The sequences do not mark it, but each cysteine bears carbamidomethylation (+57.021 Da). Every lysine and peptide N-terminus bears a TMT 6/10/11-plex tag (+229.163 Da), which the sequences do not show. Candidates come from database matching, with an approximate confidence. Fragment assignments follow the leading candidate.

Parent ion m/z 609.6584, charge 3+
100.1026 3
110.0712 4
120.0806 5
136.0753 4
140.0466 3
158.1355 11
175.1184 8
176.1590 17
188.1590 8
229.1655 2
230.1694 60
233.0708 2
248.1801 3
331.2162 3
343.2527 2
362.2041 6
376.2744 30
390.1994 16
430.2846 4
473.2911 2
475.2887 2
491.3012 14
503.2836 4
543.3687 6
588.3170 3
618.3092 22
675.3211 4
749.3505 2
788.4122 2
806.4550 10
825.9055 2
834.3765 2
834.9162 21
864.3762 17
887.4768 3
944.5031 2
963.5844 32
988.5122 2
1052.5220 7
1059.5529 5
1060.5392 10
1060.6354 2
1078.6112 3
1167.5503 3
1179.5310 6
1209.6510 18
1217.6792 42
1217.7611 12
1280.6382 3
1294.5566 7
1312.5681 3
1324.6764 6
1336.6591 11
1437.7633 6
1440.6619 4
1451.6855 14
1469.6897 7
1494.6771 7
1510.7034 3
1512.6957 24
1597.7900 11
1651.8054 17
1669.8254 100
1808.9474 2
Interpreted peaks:
intact tag 230.1694
a1 362.2041
y1 376.2744
b1 390.1994
y2-18 473.2911
a2 475.2887
y2 491.3012
b2 503.2836
y3-18 588.3170
b3 618.3092
b4 749.3505
b5 864.3762
y4 963.5844
y5 1078.6112
y6 1209.6510
y7 1324.6764
b7 1336.6591
y8 1437.7633
b8 1451.6855
Peptide: CIDMDKDDK
Posterior probability: 99%
Formula: C68[13C]12H134N15[15N]3O25S2
Monoisotopic mass: 1825.9523 Da
Precursor error: +0.6 ppm
Share of listed intensity explained: 40%
Backbone bonds with an ion: 7 of 8
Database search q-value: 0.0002
Protein match: EF-hand domain-containing protein (NEMVEDRAFT_v1g247152, A7SSK5)
Protein positions: 102-110
Observed mass: 1825.953 Da
Order not fixed by the main ion series: K6-D7

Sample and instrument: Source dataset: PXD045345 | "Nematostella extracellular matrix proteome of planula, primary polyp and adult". Origin (species): Nematostella vectensis. Recorded for this sample: material: decellularized mesoglea (extracellular matrix). The protease used was trypsin. Spectra from Q Exactive.